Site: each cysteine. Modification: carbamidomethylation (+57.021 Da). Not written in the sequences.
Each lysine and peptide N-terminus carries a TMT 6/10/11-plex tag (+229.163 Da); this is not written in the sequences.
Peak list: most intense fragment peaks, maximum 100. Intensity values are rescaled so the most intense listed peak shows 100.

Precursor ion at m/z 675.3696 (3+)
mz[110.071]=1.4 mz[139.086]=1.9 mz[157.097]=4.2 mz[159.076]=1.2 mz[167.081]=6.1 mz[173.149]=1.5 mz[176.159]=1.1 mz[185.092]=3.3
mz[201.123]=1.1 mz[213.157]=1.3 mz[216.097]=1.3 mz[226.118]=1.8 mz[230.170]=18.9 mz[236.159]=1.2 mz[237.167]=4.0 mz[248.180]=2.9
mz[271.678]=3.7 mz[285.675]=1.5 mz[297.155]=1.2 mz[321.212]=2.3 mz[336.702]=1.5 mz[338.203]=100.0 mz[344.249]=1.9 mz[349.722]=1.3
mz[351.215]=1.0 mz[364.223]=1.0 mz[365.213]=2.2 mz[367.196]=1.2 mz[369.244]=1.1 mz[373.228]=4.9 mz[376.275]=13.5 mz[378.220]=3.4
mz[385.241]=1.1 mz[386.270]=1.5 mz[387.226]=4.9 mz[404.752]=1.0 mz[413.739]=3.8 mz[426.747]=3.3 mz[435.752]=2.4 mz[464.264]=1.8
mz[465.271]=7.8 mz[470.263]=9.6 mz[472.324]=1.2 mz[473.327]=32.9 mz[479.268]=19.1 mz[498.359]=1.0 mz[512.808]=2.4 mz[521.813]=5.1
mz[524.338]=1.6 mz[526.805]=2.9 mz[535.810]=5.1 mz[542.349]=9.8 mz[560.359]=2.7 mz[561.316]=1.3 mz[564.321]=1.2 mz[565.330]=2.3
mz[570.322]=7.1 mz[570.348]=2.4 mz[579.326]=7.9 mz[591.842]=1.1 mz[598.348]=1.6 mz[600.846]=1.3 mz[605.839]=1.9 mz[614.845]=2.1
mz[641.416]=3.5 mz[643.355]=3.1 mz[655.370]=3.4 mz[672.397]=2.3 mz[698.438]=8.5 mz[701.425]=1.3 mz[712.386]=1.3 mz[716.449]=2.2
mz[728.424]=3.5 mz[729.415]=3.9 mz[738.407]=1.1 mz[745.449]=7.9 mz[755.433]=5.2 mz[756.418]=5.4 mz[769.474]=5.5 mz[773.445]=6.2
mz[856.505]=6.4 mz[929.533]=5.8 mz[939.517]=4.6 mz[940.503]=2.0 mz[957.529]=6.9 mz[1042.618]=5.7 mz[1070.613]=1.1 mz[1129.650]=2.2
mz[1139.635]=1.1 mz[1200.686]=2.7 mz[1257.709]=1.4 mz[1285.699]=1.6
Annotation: 157.097 = int GV, 159.076 = int AS, 167.081 = int PS-H2O, 185.092 = int PS, 201.123 = int SL, 216.097 = int SAG, 230.170 = cleaved tag, 237.167 = y2 2+, 271.678 = y3-H3PO4 2+, 321.212 = y4-H3PO4 2+, 336.702 = b5 2+, 349.722 = y5-H3PO4 2+, 376.275 = y1, 378.220 = b6-H2O 2+, 385.241 = y6-H3PO4 2+, 386.270 = b1, 387.226 = b6 2+, 426.747 = b7-H2O 2+, 435.752 = b7 2+, 470.263 = b8-H2O 2+, 473.327 = y2, 479.268 = b8 2+, 526.805 = b9-H2O 2+, 535.810 = b9 2+, 542.349 = y3-H3PO4, 570.322 = b10-H2O 2+, 579.326 = b10 2+, 598.348 = b4-NH3, 605.839 = b11-H2O 2+, 614.845 = b11 2+, 641.416 = y4-H3PO4, 643.355 = b12 2+, 655.370 = b5-NH3, 672.397 = b5, 698.438 = y5-H3PO4, 745.449 = a6, 755.433 = b6-H2O, 756.418 = b6-NH3, 769.474 = y6-H3PO4, 773.445 = b6, 856.505 = y7-H3PO4, 929.533 = a8, 939.517 = b8-H2O, 940.503 = b8-NH3, 957.529 = b8, 1042.618 = a9, 1070.613 = b9, 1139.635 = b10-H2O, 1257.709 = a12, 1285.699 = b12
Proposed peptide: RASAGTPSLSAGVS[Phospho]PK 0.99
Modifications: phosphorylation on S14
Molecular formula: C78[13C]8H149N22[15N]2O29P
Theoretical neutral mass: 2023.0869 Da
Precursor mass error: +0.0 ppm
Explained intensity: 59%
Bond coverage: 11 of 15
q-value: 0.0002
From protein: Histone-lysine N-methyltransferase, H3 lysine-79 specific (DOT1L, Q8TEK3)
Location: 1091-1106
Taxon: Homo sapiens
Observed mass: 2023.087 Da
Order taken from the database: A2-G5, V13-S14

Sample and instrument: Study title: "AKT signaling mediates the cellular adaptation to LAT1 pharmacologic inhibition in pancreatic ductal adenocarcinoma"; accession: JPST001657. The sample was taken from Homo sapiens. Cleavage enzyme: trypsin. MS instrument: Q Exactive.